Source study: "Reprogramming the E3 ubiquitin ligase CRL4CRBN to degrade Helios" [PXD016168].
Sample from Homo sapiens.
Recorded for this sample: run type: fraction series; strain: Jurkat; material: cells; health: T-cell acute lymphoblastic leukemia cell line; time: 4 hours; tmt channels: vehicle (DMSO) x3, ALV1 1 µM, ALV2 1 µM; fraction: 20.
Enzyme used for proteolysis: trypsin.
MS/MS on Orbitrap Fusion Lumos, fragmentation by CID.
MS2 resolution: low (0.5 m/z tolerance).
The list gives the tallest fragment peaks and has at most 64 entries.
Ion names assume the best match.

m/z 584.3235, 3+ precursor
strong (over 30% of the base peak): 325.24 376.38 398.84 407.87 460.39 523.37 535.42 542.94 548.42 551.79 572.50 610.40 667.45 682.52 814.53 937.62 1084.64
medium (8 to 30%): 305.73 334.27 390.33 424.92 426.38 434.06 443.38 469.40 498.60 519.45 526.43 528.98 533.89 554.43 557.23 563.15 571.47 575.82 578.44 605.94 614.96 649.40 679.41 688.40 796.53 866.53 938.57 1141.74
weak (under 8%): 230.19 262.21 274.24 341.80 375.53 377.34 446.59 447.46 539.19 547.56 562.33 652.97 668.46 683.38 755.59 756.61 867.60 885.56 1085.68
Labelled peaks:
262.21: y2^2
305.73: y3^2
334.27: y4^2
341.80: b4^2
376.38: y1
377.34: y1 M+1
390.33: b5^2
407.87: y5^2
424.92: b6-18^2
426.38: b2
434.06: b6^2
443.38: y6^2
460.39: b7-18^2
469.40: b7^2
523.37: y2
526.43: a3
533.89: b8-18^2
535.42: y8^2
542.94: b8^2
554.43: b3
562.33: b9-18^2
571.47: b9^2
578.44: precursor-18^3
605.94: b10-18^2
610.40: y3
614.96: b10^2
649.40: y4-18
667.45: y4
668.46: y4 M+1
679.41: b11-18^2
682.52: b4
683.38: b4 M+1
688.40: b11^2
796.53: y5-18
814.53: y5
866.53: b6
867.60: b6 M+1
885.56: y6
937.62: b7
938.57: b7 M+1
1084.64: b8
1085.68: b8 M+1
1141.74: b9
Rank 1: (tmt)-PVQQPSAFGSM(ox)K(tmt) (confidence 0.99)
Mods: a TMT 6/10/11-plex tag on the N-terminus, oxidation on M11 and a TMT 6/10/11-plex tag on K12; Formula: C72[13C]8H129N17[15N]2O22S; Precursor error: -0.2 ppm; Share of listed intensity explained: 73%; Protein match: Glycogen synthase kinase-3 beta (GSK3B, P49841); Position in protein: 16-27; Organism: Homo sapiens